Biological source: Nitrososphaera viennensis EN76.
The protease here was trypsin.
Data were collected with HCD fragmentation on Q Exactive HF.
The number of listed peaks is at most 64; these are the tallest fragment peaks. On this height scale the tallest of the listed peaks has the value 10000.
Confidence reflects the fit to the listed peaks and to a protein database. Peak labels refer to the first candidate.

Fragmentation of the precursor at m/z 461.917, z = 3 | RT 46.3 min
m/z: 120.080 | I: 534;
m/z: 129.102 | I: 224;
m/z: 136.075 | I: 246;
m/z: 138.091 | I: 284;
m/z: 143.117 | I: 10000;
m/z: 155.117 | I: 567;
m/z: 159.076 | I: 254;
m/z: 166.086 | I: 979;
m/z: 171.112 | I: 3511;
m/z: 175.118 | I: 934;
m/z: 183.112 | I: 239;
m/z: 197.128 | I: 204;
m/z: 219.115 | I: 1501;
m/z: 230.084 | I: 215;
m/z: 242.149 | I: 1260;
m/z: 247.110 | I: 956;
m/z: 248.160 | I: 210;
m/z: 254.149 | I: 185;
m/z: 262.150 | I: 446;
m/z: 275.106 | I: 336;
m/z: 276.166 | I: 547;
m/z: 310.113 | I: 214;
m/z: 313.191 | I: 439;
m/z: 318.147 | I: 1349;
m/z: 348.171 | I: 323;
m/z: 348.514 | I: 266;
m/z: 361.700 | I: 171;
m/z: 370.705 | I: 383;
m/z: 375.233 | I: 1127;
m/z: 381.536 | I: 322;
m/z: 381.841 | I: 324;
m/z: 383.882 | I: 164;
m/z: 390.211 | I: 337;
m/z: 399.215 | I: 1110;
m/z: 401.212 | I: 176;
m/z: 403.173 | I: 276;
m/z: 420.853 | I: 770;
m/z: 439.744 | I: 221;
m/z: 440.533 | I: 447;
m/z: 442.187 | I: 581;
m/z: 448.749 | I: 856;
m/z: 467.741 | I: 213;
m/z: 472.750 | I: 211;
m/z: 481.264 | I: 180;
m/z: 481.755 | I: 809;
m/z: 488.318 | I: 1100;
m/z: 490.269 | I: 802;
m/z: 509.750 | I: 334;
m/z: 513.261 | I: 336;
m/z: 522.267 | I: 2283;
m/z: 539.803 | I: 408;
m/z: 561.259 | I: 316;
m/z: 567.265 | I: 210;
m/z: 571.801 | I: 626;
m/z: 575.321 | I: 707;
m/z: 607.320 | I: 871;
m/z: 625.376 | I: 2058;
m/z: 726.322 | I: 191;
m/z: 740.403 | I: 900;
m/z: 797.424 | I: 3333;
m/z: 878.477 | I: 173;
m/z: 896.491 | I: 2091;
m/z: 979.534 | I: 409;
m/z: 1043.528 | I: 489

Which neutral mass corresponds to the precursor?
1382.729 Da, calculated as (m/z − 1.00728) × 3.

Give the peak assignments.
175.118 is y1 | 276.166 is y2 | 375.233 is y3 | 488.318 is y4 | 625.376 is y5 | 313.191 is y5(2+) | 740.403 is y6 | 370.705 is y6(2+) | 797.424 is y7 | 399.215 is y7(2+) | 896.491 is y8 | 448.749 is y8(2+) | 1043.528 is y9 | 522.267 is y9(2+) | 571.801 is y10(2+) | 381.536 is y10(3+) | 607.320 is y11(2+) | 171.112 is b2 | 242.149 is b3 | 361.700 is y6-H2O(2+) | 390.211 is y7-H2O(2+) | 878.477 is y8-H2O | 439.744 is y8-H2O(2+) | 979.534 is y9-CH4SO | 490.269 is y9-CH4SO(2+) | 513.261 is y9-H2O(2+) | 539.803 is y10-CH4SO(2+) | 575.321 is y11-CH4SO(2+) | 143.117 is a2 | 219.115 is internal VM(ox)-CO | 247.110 is internal VM(ox) | 310.113 is internal GN(deam)H | 318.147 is internal AVM(ox)

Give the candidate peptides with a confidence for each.
GIAVM(ox)VGN(deam)HIVTR
How sure: 0.99